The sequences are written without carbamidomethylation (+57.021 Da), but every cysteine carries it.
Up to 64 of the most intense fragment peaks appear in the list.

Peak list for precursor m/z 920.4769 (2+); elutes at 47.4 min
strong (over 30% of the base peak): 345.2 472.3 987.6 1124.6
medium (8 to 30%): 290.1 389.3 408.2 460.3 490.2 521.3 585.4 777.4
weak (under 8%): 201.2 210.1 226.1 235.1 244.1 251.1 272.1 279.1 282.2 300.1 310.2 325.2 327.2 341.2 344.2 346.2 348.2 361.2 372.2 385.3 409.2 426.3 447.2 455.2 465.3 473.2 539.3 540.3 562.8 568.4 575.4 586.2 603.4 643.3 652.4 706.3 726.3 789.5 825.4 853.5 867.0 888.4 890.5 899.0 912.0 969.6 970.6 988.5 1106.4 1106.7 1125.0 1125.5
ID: [Carbamyl]-M[Oxidation]VVTLIHPIAMDDGLR [90%]
Mods: carbamylation on the N-terminus and oxidation on M1
Mass error: +0.5 ppm
Matched intensity: 70%
Backbone bonds with an ion: 11 of 15
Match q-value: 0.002
Order taken from the database: M1-V2, M11-D12, G14-R16
Marked peaks:
272.1: b2-H2O
290.1: b2
345.2: y3
361.2: a3
389.3: b3
460.3: y4
472.3: b4-H2O
473.2: b4-H2O iso1
490.2: b4
562.8: y10++
585.4: b5-H2O
586.2: b5-H2O iso1
603.4: b5
706.3: y6
777.4: y7
853.5: b7
890.5: y8
969.6: y9-H2O
987.6: y9
988.5: y9 iso1
1124.6: y10

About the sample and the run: The protein sample was treated with trypsin for digestion. The technique used to fragment the peptides was HCD. Fragment masses are of low resolution, good to about 0.5 m/z.